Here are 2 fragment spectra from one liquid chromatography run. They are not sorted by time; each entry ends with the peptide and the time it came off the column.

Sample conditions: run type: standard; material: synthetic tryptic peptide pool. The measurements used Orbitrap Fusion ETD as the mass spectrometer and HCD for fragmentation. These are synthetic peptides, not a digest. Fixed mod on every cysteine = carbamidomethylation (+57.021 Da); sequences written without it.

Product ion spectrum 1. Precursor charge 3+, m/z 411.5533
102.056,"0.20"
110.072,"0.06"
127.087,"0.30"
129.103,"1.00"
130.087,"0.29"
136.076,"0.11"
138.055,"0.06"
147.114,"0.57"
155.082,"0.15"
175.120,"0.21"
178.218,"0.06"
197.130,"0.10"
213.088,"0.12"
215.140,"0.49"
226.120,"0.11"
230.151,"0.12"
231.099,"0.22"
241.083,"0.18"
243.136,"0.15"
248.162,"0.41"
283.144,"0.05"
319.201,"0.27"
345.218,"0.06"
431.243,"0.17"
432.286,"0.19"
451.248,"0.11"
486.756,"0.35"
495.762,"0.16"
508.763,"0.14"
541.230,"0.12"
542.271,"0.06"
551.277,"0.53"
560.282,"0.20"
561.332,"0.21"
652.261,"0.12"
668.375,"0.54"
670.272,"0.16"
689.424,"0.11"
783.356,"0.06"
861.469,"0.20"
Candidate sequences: {"IEEGDKEIATK": "confident, 99%"}
Fragment ions: 147.114 = y1 +K; 248.162 = y2 +T; 319.201 = y3 +A; 432.286 = y4 +I; 561.332 = y5 +E; 689.424 = y6 +K; 345.218 = y6++; 861.469 = y8 +GD; 431.243 = y8++; 495.762 = y9++ +E; 560.282 = y10++ +E; 243.136 = b2 +IE; 129.103 = y1-H2O; 130.087 = y1-NH3; 230.151 = y2-H2O; 486.756 = y9-H2O++; 551.277 = y10-H2O++; 783.356 = b7-H2O; 215.140 = a2; 102.056 = immonium E
Recorded at 16.5 min

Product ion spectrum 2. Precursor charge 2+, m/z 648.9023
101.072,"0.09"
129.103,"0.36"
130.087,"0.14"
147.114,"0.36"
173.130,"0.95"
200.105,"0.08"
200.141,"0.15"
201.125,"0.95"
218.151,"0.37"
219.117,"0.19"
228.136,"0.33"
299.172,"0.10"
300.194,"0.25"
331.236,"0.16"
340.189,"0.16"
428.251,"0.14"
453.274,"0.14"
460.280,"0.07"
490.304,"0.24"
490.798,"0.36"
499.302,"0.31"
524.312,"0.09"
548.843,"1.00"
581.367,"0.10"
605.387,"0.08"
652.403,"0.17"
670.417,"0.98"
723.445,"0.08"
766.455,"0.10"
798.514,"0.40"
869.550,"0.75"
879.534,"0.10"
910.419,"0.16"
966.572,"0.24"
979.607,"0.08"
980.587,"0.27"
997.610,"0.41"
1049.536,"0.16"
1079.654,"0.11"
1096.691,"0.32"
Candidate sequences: {"SIVQAKPLEIAK": "confident, 99%"}
Fragment ions: 147.114 = y1 +K; 218.151 = y2 +A; 331.236 = y3 +I; 460.280 = y4 +E; 670.417 = y6 +PL; 798.514 = y7 +K; 869.550 = y8 +A; 997.610 = y9 +Q; 1096.691 = y10 +V; 548.843 = y10++; 605.387 = y11++ +I; 201.125 = b2 +SI; 300.194 = b3 +V; 428.251 = b4 +Q; 966.572 = b9; 1079.654 = b10 +I; 129.103 = y1-H2O; 130.087 = y1-NH3; 200.141 = y2-H2O; 652.403 = y6-H2O; 979.607 = y9-H2O; 980.587 = y9-NH3; 490.304 = y9-H2O++; 490.798 = y9-NH3++; 173.130 = a2; 200.105 = int(QA); 228.136 = int(VQ); 299.172 = int(VQA); 340.189 = int(PLE); 453.274 = int(PLEI); 524.312 = int(PLEIA); 101.072 = immonium Q
Recorded at 31.4 min